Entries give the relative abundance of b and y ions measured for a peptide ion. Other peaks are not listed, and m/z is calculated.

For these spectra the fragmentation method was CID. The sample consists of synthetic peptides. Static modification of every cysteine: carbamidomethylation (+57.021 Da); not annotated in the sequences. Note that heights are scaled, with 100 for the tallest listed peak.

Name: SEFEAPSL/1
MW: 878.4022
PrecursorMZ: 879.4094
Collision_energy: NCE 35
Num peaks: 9
316.19 41 y3
364.15 7 b3
387.22 15 y4
493.19 3 b4
516.27 3 y5
564.23 100 b5
661.28 8 b6
663.33 11 y6
748.31 13 b7

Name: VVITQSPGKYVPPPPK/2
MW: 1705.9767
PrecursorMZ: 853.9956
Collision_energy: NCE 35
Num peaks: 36
244.17 3 y2
312.23 3 b3
341.22 31 y3
413.28 6 b4
438.27 23 y4
455.77 6 b9^2+
535.32 94 y5
537.30 3 b10^2+
540.32 3 y10^2+
541.33 4 b5
583.83 5 y11^2+
586.84 1 b11^2+
628.37 9 b6
634.39 6 y6
635.36 3 b12^2+
647.86 33 y12^2+
683.89 3 b13^2+
698.39 38 y13^2+
725.42 10 b7
732.42 3 b14^2+
754.93 62 y14^2+
782.44 3 b8
797.46 6 y7
804.46 15 y15^2+
910.54 3 b9
925.55 1 y8
982.57 10 y9
1073.60 8 b10
1079.62 85 y10
1166.66 51 y11
1172.67 100 b11
1269.72 14 b12
1294.72 15 y12
1366.77 8 b13
1395.76 14 y13
1508.85 4 y14

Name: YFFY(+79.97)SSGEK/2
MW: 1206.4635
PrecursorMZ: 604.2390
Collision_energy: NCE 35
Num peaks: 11
311.14 22 b2
420.21 2 y4
449.17 11 y7^2+
458.21 4 b3
507.24 8 y5
522.71 11 y8^2+
701.24 4 b4
750.27 19 y6
897.34 100 y7
1044.41 5 y8
1061.37 2 b8